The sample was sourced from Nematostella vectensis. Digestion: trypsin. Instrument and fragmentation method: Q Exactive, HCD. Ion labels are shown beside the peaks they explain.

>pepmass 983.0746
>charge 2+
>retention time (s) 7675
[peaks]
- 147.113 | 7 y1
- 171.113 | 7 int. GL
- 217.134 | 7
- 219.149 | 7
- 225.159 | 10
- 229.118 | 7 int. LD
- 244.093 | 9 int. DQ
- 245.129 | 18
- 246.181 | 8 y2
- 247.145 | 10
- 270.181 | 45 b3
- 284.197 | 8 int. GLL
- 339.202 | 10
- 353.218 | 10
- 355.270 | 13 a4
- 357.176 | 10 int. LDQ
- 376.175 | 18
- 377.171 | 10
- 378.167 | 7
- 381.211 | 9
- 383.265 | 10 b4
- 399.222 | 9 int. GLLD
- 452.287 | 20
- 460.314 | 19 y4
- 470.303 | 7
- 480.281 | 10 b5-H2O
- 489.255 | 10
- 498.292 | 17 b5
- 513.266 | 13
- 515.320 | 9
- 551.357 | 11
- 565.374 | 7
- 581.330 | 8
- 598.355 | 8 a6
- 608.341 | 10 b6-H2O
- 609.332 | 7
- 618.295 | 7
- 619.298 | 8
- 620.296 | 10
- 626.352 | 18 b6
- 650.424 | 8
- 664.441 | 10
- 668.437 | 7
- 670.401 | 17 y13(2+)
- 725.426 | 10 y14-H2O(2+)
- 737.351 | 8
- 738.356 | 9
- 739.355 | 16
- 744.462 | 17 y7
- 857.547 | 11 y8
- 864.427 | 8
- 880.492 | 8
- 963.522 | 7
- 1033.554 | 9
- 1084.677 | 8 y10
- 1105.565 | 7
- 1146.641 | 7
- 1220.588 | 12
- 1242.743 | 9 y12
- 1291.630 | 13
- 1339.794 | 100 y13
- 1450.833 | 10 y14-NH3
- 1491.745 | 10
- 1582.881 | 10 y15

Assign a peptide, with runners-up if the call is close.
VGLLDQPGTNLINAVTLVK - 0.99

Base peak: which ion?
Peak m/z 1339.794 -> y13: the last 13 residues (PGTNLINAVTLVK), charge 1+.

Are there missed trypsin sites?
The peptide contains none.

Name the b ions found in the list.
b3, b4, b5 and b6.

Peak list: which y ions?
y1, y2, y4, y7, y8, y10, y12, y13 and y15.